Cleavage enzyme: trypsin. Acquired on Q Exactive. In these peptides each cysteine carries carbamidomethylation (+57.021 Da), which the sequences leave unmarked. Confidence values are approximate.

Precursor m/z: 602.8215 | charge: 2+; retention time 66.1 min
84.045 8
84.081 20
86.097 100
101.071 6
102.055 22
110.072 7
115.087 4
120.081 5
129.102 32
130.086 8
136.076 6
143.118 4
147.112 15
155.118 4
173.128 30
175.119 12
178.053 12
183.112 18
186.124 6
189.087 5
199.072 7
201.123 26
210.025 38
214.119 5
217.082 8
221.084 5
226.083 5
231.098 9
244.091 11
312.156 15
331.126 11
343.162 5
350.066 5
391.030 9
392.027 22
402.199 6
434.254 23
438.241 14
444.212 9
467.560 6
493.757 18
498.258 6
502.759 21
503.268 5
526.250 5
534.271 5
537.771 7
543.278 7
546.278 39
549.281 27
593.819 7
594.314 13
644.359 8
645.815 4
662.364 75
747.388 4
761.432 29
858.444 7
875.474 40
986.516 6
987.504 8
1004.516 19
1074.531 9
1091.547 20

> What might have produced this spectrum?
LSENVIDRMK (very strong)

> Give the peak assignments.
m/z 84.05: E-H2O immonium
m/z 84.08: K-NH3 immonium
m/z 86.10: L/I immonium
m/z 102.06: E immonium
m/z 129.10: y1-H2O
m/z 130.09: y1-NH3
m/z 147.11: y1
m/z 173.13: a2
m/z 183.11: b2-H2O
m/z 186.12: internal-NV-CO
m/z 189.09: internal-SE-CO
m/z 199.07: internal-SE-H2O
m/z 201.12: b2
m/z 214.12: internal-NV
m/z 217.08: internal-SE
m/z 226.08: internal-EN-H2O
m/z 244.09: internal-EN
m/z 312.16: b3-H2O
m/z 331.13: internal-SEN
m/z 343.16: internal-ENV
m/z 434.25: y3
m/z 438.24: y7(2+)
m/z 444.21: b4
m/z 493.76: y8-H2O(2+)
m/z 502.76: y8(2+)
m/z 526.25: b5-NH3
m/z 543.28: b5
m/z 546.28: y9(2+)
m/z 549.28: y4
m/z 593.82: prec-H2O(2+)
m/z 644.36: y5-H2O
m/z 662.36: y5
m/z 761.43: y6
m/z 858.44: y7-NH3
m/z 875.47: y7
m/z 1004.52: y8
m/z 1074.53: y9-NH3
m/z 1091.55: y9